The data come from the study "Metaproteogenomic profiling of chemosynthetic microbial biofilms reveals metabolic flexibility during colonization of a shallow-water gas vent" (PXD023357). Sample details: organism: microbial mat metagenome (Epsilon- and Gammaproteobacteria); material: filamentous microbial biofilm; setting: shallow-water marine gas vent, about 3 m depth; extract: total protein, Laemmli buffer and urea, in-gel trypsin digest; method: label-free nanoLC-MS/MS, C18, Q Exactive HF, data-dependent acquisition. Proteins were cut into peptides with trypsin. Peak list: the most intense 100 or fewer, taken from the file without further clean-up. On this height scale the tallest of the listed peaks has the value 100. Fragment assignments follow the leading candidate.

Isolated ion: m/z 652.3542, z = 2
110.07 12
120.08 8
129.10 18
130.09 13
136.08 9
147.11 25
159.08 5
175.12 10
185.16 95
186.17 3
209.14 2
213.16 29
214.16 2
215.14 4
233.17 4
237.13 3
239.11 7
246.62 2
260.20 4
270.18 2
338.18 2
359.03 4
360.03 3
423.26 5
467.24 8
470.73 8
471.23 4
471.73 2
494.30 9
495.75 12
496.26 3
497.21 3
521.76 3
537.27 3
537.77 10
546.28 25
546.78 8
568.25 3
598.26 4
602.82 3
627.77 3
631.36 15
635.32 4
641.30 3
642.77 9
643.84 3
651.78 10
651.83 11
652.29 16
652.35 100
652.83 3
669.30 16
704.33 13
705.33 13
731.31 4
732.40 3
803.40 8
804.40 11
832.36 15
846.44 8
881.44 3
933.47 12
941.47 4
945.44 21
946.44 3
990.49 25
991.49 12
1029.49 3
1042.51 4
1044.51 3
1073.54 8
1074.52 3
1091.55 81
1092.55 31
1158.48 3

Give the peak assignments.
y1 +K 147.11, y2 +I 260.20, y3 +Y 423.26, y4 +A 494.30, y5 +H 631.36, y6 +T 732.40, y7 +N 846.44, y8 +S 933.47, y8²⁺ 467.24, y9 +G 990.49, y9²⁺ 495.75, y10 +T 1091.55, y10²⁺ 546.28, y11²⁺ +I 602.82, b2 +VI 213.16, b9 881.44, b10 +Y 1044.51, y1-H2O 129.10, y1-NH3 130.09, y10-H2O 1073.54, y10-NH3 1074.52, y10-H2O²⁺ 537.27, y10-NH3²⁺ 537.77, a2 185.16, precursor-NH3²⁺ 643.84, internal TG 159.08, internal IT 215.14, internal TH 239.11, Imm-H 110.07, Imm-Y 136.08, a2 13C 186.17, b2 13C 214.16, y9²⁺ 13C 496.26, y10²⁺ 13C 546.78, y9 13C 991.49, y10 13C 1092.55

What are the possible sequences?
VITGSNTHAYIK (0.99)

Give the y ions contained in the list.
y1, y2, y3, y4, y5, y6, y7, y8, y9, y10 and y11.

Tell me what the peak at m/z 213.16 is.
m/z 213.16 is b2: the first 2 residues (VI), charge 1+.

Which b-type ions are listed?
b2, b9 and b10.